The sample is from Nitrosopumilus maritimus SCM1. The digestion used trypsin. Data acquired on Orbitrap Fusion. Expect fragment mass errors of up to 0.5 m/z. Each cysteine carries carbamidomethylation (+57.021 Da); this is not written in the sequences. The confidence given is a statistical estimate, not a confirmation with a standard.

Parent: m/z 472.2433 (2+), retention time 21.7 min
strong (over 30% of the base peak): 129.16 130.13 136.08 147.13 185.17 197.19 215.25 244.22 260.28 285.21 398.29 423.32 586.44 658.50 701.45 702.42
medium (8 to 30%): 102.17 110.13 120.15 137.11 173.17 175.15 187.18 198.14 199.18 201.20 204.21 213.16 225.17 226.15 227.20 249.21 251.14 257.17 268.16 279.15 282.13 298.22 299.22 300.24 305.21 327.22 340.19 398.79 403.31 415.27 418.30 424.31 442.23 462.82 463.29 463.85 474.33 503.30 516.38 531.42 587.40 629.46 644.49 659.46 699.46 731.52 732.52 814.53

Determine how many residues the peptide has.
Its length is 7 residues.

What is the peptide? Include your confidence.
  ELDYYLK: 99%

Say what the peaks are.
- 102.17: a1
- 129.16: y1-H2O
- 136.08: imm(Y)
- 147.13: y1
- 215.25: a2
- 225.17: b2-H2O
- 260.28: y2
- 340.19: b3-H2O
- 423.32: y3
- 424.31: y3 iso1
- 463.29: precursor-H2O^2
- 503.30: b4-H2O
- 586.44: y4
- 587.40: y4 iso1
- 701.45: y5
- 702.42: y5 iso1
- 814.53: y6

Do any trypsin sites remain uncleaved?
The peptide contains none.

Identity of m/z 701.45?
It is y5 at m/z 701.45: the last 5 residues (DYYLK), charge 1+.

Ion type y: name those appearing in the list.
y1, y2, y3, y4, y5 and y6.

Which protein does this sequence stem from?
Tryptophan synthase beta chain (trpB, A9A2A0), residues 44 to 50.